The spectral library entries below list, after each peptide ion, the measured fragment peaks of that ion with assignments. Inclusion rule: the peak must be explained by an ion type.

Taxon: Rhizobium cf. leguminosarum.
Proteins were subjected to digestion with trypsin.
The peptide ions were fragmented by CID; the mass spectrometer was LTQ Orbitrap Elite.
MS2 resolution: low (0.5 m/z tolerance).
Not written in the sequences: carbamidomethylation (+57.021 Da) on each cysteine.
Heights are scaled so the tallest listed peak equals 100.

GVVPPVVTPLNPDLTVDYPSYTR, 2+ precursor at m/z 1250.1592
m/z 623.18 intensidad 5 "y5"
m/z 648.26 intensidad 4 "b7"
m/z 749.32 intensidad 3 "b8"
m/z 786.22 intensidad 6 "y6"
m/z 901.32 intensidad 2 "y7"
m/z 1000.38 intensidad 2 "y8"
m/z 1073.53 intensidad 2 "b11"
m/z 1074.39 intensidad 2 "b11 isotope"
m/z 1101.45 intensidad 2 "y9"
m/z 1113.50 intensidad 2 "y20-H2O++"
m/z 1122.58 intensidad 100 "y20++"
m/z 1172.18 intensidad 6 "y21++"
m/z 1214.39 intensidad 3 "y10"
m/z 1426.63 intensidad 6 "y12"
m/z 1427.71 intensidad 3 "y12 isotope"
m/z 1540.70 intensidad 3 "y13"
m/z 1713.84 intensidad 2 "b17"
m/z 1714.88 intensidad 2 "b17 isotope"
m/z 1750.83 intensidad 13 "y15"
m/z 1751.84 intensidad 5 "y15 isotope"
m/z 1851.88 intensidad 11 "y16"
m/z 1852.92 intensidad 5 "y16 isotope"
m/z 1876.92 intensidad 2 "b18"
m/z 1951.01 intensidad 4 "y17"
m/z 1951.85 intensidad 2 "y17 isotope"
Confidence: 0.99

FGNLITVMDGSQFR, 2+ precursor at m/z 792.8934
m/z 432.15 intensidad 10 "b4"
m/z 450.11 intensidad 6 "y3"
m/z 517.20 intensidad 8 "a5"
m/z 528.19 intensidad 12 "b5-NH3"
m/z 537.19 intensidad 6 "y4"
m/z 545.22 intensidad 18 "b5"
m/z 594.19 intensidad 20 "y5"
m/z 595.21 intensidad 6 "y5 isotope"
m/z 646.23 intensidad 6 "b6"
m/z 709.29 intensidad 20 "y6"
m/z 728.38 intensidad 11 "b7-NH3"
m/z 745.23 intensidad 8 "b7"
m/z 783.92 intensidad 8 "precursor-H2O++"
m/z 840.35 intensidad 51 "y7"
m/z 841.33 intensidad 13 "y7 isotope"
m/z 859.39 intensidad 28 "b8-NH3"
m/z 860.29 intensidad 9 "b8-NH3 isotope"
m/z 939.41 intensidad 24 "y8"
m/z 940.35 intensidad 10 "y8 isotope"
m/z 1040.40 intensidad 100 "y9"
m/z 1041.46 intensidad 48 "y9 isotope"
m/z 1153.54 intensidad 28 "y10"
m/z 1154.53 intensidad 9 "y10 isotope"
Confidence: 0.99

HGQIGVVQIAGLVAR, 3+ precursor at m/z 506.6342
m/z 245.92 intensidad 12 "y2"
m/z 345.01 intensidad 19 "y3"
m/z 410.07 intensidad 24 "b8++"
m/z 458.12 intensidad 16 "y4"
m/z 466.59 intensidad 100 "b9++"
m/z 515.15 intensidad 75 "y5"
m/z 516.11 intensidad 25 "y5 isotope"
m/z 530.59 intensidad 10 "b11++"
m/z 586.17 intensidad 52 "y6"
m/z 587.14 intensidad 52 "b12++"
m/z 592.09 intensidad 17 "b6"
m/z 636.76 intensidad 30 "b13++"
m/z 672.62 intensidad 19 "b14++"
m/z 699.27 intensidad 12 "y7"
m/z 819.34 intensidad 18 "b8"
Confidence: 0.99

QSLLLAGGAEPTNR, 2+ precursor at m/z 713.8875
m/z 373.09 intensidad 9 "y3-NH3 or y7++"
m/z 425.02 intensidad 7 "b4-NH3"
m/z 470.04 intensidad 25 "y4-NH3"
m/z 487.04 intensidad 50 "y4"
m/z 538.17 intensidad 8 "b5-NH3"
m/z 609.15 intensidad 11 "b6-NH3"
m/z 616.15 intensidad 22 "y5"
m/z 626.20 intensidad 11 "b6"
m/z 669.21 intensidad 7 "y6-H2O"
m/z 683.19 intensidad 8 "b7"
m/z 687.16 intensidad 14 "y6"
m/z 704.69 intensidad 100 "precursor-H2O++"
m/z 744.20 intensidad 23 "y7"
m/z 801.21 intensidad 62 "y8"
m/z 802.21 intensidad 17 "y8 isotope"
m/z 872.22 intensidad 47 "y9"
m/z 873.23 intensidad 13 "y9 isotope"
m/z 940.35 intensidad 25 "b10"
m/z 985.36 intensidad 21 "y10"
Confidence: 0.99